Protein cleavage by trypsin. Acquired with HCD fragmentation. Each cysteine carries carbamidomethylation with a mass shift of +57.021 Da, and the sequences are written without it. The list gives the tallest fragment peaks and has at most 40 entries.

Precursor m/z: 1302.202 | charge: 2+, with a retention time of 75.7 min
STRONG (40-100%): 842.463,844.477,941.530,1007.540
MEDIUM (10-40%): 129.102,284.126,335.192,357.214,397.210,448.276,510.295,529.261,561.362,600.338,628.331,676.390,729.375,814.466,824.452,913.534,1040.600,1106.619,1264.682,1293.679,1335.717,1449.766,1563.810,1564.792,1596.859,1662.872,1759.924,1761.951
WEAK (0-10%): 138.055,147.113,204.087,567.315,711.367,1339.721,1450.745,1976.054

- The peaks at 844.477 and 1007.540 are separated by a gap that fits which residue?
  The separation is 163.063, consistent with tyrosine (Y) at residue mass 163.063.

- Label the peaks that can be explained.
  844.477: y(8) | 1007.540: y(9) | 842.463: b(8) | 941.530: b(9) | 1662.872: y(16) | 1563.810: y(15) | 1264.682: y(12) | 1761.951: y(17) | 561.362: y(5) | 628.331: b(6) | 335.192: y(3) | 1040.600: b(10) | 529.261: b(5) | 1335.717: y(13) | 1759.924: b(17) | 448.276: y(4) | 729.375: b(7) | 824.452: b(8)-H2O | 1596.859: b(16) | 1449.766: y(14) | 676.390: y(6) | 1106.619: y(10) | 1293.679: precursor-NH3++ | 129.102: y(1)-H2O | 357.214: b(3) | 510.295: int(PADLL) | 284.126: int(PAD) | 397.210: b(4)-NH3 | 600.338: a(6) | 814.466: a(8) | 913.534: a(9) | 1976.054: y(19) | 147.113: y(1) | 711.367: b(7)-H2O | 1339.721: b(13)

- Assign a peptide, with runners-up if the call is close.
  KEVGDVTIVVNNAGTVYPADLLSTK
ID confidence: confident
Other candidates: -

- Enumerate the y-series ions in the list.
  y1, y3, y4, y5, y6, y8, y9, y10, y12, y13, y14, y15, y16, y17 and y19.

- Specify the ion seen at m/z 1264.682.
  m/z 1264.682 represents y(12), namely the last 12 residues (GTVYPADLLSTK), charge 1+.

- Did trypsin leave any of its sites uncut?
  missed=1; after K1.

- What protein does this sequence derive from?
  17-beta-hydroxysteroid dehydrogenase 13 (HSD17B13, Q7Z5P4), residues 109 to 133.